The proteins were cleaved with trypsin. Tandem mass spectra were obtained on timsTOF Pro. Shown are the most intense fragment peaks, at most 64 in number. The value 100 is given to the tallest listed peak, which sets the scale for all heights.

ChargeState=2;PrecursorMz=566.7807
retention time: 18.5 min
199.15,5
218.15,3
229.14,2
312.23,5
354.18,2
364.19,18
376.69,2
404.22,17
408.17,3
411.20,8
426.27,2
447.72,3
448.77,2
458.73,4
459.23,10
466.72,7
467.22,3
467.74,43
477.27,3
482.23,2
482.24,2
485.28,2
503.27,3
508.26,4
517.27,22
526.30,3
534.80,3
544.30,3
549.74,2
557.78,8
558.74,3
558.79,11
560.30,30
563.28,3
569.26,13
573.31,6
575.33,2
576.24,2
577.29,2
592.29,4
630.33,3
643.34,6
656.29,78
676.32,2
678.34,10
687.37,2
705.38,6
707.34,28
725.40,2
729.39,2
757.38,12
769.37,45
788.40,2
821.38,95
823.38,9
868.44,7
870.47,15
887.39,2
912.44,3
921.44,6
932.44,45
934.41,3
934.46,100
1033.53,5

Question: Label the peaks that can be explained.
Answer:
mz,ion
482.23,y4
569.26,y5 +S
656.29,y6 +S
769.37,y7 +L
932.44,y8 +Y
466.72,y8^2+
364.19,b3 +SIY
477.27,b4 +L
592.29,y6-CH4SO
868.44,y8-CH4SO

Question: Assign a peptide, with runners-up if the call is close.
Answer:
#1 SIYLSSTM[Oxidation]SK (prob. 0.99)